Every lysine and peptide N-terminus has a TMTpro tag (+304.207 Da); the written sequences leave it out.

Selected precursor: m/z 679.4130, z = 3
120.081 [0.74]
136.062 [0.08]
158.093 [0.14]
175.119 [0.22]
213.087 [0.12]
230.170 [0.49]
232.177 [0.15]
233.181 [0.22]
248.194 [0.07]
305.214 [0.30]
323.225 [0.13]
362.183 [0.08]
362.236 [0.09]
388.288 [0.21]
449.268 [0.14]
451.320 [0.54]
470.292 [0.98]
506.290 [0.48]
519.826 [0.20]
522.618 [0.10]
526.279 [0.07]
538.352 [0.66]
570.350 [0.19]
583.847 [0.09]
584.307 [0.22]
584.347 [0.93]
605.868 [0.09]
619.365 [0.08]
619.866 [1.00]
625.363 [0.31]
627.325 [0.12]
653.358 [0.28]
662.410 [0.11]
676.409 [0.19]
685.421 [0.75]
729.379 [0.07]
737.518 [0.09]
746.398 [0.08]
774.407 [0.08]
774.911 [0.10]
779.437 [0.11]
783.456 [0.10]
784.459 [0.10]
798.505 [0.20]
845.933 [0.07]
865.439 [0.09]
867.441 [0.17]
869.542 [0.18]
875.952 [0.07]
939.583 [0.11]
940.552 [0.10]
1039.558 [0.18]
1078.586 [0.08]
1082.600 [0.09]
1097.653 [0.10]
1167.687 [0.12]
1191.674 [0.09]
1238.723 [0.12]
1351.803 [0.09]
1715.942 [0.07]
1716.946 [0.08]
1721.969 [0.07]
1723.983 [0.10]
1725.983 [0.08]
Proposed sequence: KSDVEAIFSK
Match probability: 0.99
PTMs: only the fixed ones | Precursor neutral mass: 2035.217 Da | Stretches of unproven order: S2-D3
Peaks accounted for:
* 120.08 = immonium F
* 305.21 = whole tag
* 451.32 = y1
* 470.29 = b3(2+)
* 519.83 = b4(2+)
* 538.35 = y2
* 584.35 = b5(2+)
* 619.87 = b6(2+)
* 676.41 = b7(2+)
* 685.42 = y3
* 737.52 = b1
* 784.46 = b9-18(2+)
* 798.51 = y4
* 869.54 = y5
* 939.58 = b3
* 1097.65 = y7
* 1167.69 = b5
* 1238.72 = b6
* 1351.80 = b7

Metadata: Origin (species): Mus musculus. Sample details: run type: fraction series; material: leukemia cells from xenograft; health: CRLF2-rearranged Ph-like B-cell acute lymphoblastic leukemia; treatment: ruxolitinib in vivo; extract: TiO2 phosphopeptide enrichment; mixed channels: ruxolitinib 0, 3, 7, 28, 56 days in two xenograft models; fraction: 9. Protein cleavage by trypsin. The peptide ions were fragmented by HCD; the mass spectrometer was Q Exactive HF.